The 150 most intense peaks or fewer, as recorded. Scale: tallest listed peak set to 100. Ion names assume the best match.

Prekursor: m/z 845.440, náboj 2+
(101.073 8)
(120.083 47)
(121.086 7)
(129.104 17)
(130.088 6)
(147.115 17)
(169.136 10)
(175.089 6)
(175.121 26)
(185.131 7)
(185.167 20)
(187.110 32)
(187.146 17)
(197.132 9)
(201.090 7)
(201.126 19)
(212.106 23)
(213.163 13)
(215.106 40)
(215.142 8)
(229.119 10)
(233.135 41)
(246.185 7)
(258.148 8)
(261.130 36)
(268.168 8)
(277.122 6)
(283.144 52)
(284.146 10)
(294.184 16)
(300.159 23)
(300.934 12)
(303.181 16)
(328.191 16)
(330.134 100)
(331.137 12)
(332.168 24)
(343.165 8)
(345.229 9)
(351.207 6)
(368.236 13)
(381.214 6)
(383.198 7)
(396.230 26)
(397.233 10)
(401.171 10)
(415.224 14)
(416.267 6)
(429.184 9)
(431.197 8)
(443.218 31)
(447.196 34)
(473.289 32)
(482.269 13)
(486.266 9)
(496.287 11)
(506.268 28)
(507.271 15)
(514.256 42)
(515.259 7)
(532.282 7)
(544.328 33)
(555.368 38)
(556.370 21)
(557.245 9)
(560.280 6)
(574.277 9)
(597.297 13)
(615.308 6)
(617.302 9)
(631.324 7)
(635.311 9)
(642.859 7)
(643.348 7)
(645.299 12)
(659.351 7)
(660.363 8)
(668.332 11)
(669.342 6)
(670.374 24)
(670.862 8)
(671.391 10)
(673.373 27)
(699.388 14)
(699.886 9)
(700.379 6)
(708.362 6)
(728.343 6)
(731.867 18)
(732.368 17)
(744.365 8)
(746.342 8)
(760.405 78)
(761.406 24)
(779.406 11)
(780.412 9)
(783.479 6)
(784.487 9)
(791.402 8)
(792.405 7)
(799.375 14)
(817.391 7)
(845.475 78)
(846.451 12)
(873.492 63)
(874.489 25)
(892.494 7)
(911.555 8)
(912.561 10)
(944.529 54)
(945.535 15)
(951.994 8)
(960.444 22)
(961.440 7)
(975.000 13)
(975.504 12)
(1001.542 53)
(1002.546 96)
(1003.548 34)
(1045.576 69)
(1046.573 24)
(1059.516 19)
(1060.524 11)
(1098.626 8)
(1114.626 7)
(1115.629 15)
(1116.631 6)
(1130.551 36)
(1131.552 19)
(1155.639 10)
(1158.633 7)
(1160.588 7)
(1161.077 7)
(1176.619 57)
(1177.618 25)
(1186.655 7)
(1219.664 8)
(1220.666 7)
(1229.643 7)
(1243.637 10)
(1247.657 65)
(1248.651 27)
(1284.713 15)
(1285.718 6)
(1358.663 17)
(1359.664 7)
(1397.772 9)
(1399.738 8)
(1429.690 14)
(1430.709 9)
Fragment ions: y1 +R at 175.121; y2 +Q at 303.181; y3 +I at 416.267; y4 +G at 473.289; y5 +A at 544.328; y6 +E at 673.373; y7 +S at 760.405; y8 +L at 873.492; y9 +A at 944.529; y10 +T at 1045.576; y11 +M at 1176.619; y12 +A at 1247.657; b2 +DV at 215.106; b3 +D at 330.134; b4 +I at 443.218; b5 +A at 514.256; b6 +M at 645.299; b7 +T at 746.342; b8 +A at 817.391; y12-H2O at 1229.643; y15-NH3^2 at 779.406; b7-H2O at 728.343; b8-H2O at 799.375; a2 at 187.110; a4 at 415.224; a5 at 486.266; a6 at 617.302; internal-DIA at 300.159; internal-VDI at 328.191; immonium Q at 101.073; b3 13C at 331.137; b5 13C at 515.259; y7 13C at 761.406; y8 13C at 874.489; y9 13C at 945.535; y10 13C at 1046.573; y11 13C at 1177.618; y12 13C at 1248.651
Rank 1: DVDIAMTALSEAGIQR
Estimated probability: 0.99
Molecular formula: C70H120N20O26S | Calculated mass: 1688.8403 Da | Share of listed intensity explained: 40% | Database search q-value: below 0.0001 | From protein: Malonyl CoA-acyl carrier protein transacylase (KII88_02125, A0AB35FY53) | Protein positions: 172-187 | Taxon: Leuconostoc gelidum
Likely also present: SGFPNALPLGVEPDFK/2 at m/z 844.45, with y1 at 147.115; y2 at 294.184; y4 at 506.268; y5 at 635.311; y7 at 791.402; y9 at 1001.542; y10 at 1114.626

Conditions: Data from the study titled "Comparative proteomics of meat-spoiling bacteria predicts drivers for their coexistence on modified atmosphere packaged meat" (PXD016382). Sample details: material: bacterial cells; medium: meat simulation medium; time: exponential growth phase. Proteins were subjected to digestion with trypsin. Acquisition: HCD on Q Exactive HF-X.